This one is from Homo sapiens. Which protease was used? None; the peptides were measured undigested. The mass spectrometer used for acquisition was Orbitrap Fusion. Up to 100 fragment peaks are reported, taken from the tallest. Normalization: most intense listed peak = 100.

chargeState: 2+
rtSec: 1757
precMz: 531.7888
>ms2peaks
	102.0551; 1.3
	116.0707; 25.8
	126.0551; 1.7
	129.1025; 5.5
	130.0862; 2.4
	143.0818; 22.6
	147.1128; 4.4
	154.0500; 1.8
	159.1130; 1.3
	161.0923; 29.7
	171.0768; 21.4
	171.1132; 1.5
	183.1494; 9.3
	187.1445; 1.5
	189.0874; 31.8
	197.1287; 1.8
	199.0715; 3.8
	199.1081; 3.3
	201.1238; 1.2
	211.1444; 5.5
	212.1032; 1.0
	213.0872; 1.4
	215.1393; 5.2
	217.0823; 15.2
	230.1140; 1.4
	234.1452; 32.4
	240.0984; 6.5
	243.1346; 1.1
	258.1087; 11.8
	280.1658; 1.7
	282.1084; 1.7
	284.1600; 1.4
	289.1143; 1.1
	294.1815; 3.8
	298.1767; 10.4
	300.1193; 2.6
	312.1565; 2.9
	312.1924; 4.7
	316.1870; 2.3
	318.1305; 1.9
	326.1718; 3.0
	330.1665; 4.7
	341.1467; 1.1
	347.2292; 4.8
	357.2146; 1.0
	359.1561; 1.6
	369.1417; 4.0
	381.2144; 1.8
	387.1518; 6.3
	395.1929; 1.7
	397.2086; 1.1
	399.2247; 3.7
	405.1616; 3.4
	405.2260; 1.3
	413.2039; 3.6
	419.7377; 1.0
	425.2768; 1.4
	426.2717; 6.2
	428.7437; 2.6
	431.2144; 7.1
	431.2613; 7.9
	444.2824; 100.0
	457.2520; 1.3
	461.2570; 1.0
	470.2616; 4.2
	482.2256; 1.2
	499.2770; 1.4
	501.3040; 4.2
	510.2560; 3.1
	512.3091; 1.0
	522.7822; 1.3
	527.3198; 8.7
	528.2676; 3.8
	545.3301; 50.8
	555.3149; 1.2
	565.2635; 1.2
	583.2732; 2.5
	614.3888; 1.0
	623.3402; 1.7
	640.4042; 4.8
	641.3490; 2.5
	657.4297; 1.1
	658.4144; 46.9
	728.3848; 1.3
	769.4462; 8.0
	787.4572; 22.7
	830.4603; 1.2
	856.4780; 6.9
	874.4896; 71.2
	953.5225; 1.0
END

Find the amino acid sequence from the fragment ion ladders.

The precursor appears at m/z 531.7888 with charge 2+; its neutral mass is 1061.563 Da.

The y series goes from the C-terminus, and its starting value is water plus a proton (19.018):
y1 147.1128: +128.0950 = K
y2 234.1452: +87.0324 = S
y3 347.2292: +113.0840 = L/I
y4 444.2824: +97.0532 = P
y5 545.3301: +101.0477 = T
y6 658.4144: +113.0843 = L/I
y7 787.4572: +129.0428 = E
y8 874.4896: +87.0324 = S
From the final y ion to the full peptide (MH+): 188.08 = possibly G + M, or S + T (order not shown)

Reading from the N-terminal end, the b series starts at a proton (1.007):
b2 189.0874: +188.0801 = possibly G + M, or S + T (order not shown)
b4 405.1616: +216.0742 = possibly C + L/I, or D + T, or E + S (order not shown)

These steps get as far as <188.0801>SELTPLSK, leaving the gaps open. L = Leu or Ile.

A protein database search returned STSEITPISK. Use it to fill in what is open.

188.0801 Da is ST, whose residues add up to 188.080.
Calculated mass 1061.560 Da; observed 1061.563 Da.

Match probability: 0.99
What each peak is: 102.0551 imm E, 129.1025 y1-H2O, 130.0862 y1-NH3, 147.1128 y1, 161.0923 a2, 171.0768 b2-H2O, 171.1132 int(TP-CO), 183.1494 int(PI-CO), 187.1445 int(IT-CO), 189.0874 b2, 197.1287 int(IT-H2O), 199.0715 int(SE-H2O), 199.1081 int(TP), 201.1238 int(IS), 211.1444 int(PI), 215.1393 int(IT), 217.0823 int(SE), 234.1452 y2, 243.1346 int(EI), 258.1087 b3-H2O, 280.1658 int(PIS-H2O), 294.1815 int(ITP-H2O), 298.1767 int(PIS), 300.1193 int(TSE-H2O), 312.1565 int(SEI-H2O), 312.1924 int(ITP), 318.1305 int(TSE), 330.1665 int(SEI), 347.2292 y3, 387.1518 b4-H2O, 399.2247 int(TPIS), 405.1616 b4, 425.2768 int(ITPI), 426.2717 y4-H2O, 428.7437 y8-H2O(2+), 431.2144 int(TSEI), 444.2824 y4, 522.7822 prec-H2O(2+), 527.3198 y5-H2O, 545.3301 y5, 640.4042 y6-H2O, 658.4144 y6, 769.4462 y7-H2O, 787.4572 y7, 856.4780 y8-H2O, 874.4896 y8